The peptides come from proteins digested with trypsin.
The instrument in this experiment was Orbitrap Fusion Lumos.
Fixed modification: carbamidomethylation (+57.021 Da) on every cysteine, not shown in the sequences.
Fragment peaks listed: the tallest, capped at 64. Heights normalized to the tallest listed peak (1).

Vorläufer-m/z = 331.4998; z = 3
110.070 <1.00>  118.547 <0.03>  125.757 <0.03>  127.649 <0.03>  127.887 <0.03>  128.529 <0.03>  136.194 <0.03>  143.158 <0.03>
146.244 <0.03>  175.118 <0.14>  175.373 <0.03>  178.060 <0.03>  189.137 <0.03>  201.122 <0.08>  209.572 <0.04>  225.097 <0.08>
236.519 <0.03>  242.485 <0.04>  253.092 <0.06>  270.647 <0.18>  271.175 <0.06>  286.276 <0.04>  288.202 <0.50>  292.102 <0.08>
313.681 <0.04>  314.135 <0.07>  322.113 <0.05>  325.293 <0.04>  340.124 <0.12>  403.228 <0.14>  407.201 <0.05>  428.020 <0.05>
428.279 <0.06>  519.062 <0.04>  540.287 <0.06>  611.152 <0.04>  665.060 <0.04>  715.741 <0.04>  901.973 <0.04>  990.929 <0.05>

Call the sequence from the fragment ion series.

The precursor is at m/z 331.4998, its charge is 3+, and its neutral mass is 991.478 Da.

In the y series, reading runs from the C-terminus and begins at water plus a proton (19.018):
y1 175.118: +156.100 = R
y2 288.202: +113.084 = L/I
y3 403.228: +115.026 = D
y4 540.287: +137.059 = H
Intact peptide (MH+) less the final y ion: 452.20 = a gap, left open

b ions: N-terminus first, starting mass one proton (1.007):
b2 225.097: +224.090 = possibly H + S
b3 340.124: +115.027 = D

b 340.124 plus y 540.287 differs from the neutral mass plus two protons by 113.08 = L/I

Putting the steps together: (224.090 Da)DLHDLR. This is not a full sequence. Read L as L or I.

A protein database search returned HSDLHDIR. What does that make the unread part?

Gap 224.090 -> HS (224.091)
Peptide mass: 991.484 Da (calculated).

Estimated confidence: very strong
Interpreted peaks:
110.07	Imm-H
175.12	y1
225.10	b2
253.09	int. HD
270.65	y4^2
271.18	y2-NH3
288.20	y2
322.11	b3-H2O
340.12	b3
403.23	y3
540.29	y4